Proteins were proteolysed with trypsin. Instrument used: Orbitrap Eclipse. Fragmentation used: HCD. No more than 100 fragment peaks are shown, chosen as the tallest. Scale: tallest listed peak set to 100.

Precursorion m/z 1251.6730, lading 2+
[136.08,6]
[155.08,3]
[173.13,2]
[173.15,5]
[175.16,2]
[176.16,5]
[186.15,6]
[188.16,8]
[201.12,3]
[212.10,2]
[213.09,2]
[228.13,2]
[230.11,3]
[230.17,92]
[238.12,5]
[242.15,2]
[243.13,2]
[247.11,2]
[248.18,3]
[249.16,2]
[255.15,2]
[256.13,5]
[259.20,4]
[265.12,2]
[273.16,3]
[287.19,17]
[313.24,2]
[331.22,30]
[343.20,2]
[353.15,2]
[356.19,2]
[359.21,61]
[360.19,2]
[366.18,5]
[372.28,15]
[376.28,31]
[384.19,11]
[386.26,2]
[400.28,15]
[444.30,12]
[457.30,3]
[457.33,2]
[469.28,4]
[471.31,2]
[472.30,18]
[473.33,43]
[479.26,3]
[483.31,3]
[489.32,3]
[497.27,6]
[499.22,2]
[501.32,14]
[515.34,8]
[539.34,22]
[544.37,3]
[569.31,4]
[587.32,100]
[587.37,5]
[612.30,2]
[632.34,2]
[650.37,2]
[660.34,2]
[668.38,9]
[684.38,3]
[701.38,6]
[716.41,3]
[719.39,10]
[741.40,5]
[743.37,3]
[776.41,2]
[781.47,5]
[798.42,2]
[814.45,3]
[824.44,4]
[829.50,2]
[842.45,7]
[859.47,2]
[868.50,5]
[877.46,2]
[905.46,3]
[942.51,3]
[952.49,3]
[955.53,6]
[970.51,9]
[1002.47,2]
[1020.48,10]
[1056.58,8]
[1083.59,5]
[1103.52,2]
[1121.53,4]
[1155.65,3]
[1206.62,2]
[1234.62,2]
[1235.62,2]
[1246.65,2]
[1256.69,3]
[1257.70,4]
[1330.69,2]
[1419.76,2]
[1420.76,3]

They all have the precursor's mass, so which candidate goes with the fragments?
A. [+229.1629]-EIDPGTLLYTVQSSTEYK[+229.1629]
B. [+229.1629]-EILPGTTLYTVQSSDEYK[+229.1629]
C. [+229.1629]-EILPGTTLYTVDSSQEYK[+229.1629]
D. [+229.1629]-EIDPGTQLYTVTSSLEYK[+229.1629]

Answer: D
Tally of matched b and y ions: 10 for A, 5 for B, 6 for C and 19 for D.

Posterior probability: 99%
Peaks accounted for: 376.28 y1; 539.34 y2; 668.38 y3; 781.47 y4; 868.50 y5; 955.53 y6; 1056.58 y7; 1155.65 y8; 1256.69 y9; 1419.76 y10; 359.21 b1; 472.30 b2; 587.32 b3; 684.38 b4; 741.40 b5; 842.45 b6; 970.51 b7; 1083.59 b8; 1246.65 b9; 650.37 y3-H2O; 701.38 y10-H2O++; 569.31 b3-H2O; 824.44 b6-H2O; 952.49 b7-H2O; 331.22 a1; 444.30 a2; 814.45 a6; 942.51 a7; 155.08 internal-PG; 173.13 internal-TV-CO; 201.12 internal-TV; 212.10 internal-TQ-H2O; 213.09 internal-DP; 230.11 internal-TQ; 238.12 internal-PGT-H2O; 242.15 internal-QL; 243.13 internal-LE; 247.11 internal-YT-H2O; 256.13 internal-PGT; 265.12 internal-YT; 343.20 internal-TQL; 384.19 internal-PGTQ; 497.27 internal-PGTQL; 660.34 internal-PGTQLY; 136.08 imm(Y); 230.17 tag ion; 1257.70 y9 iso1; 1420.76 y10 iso1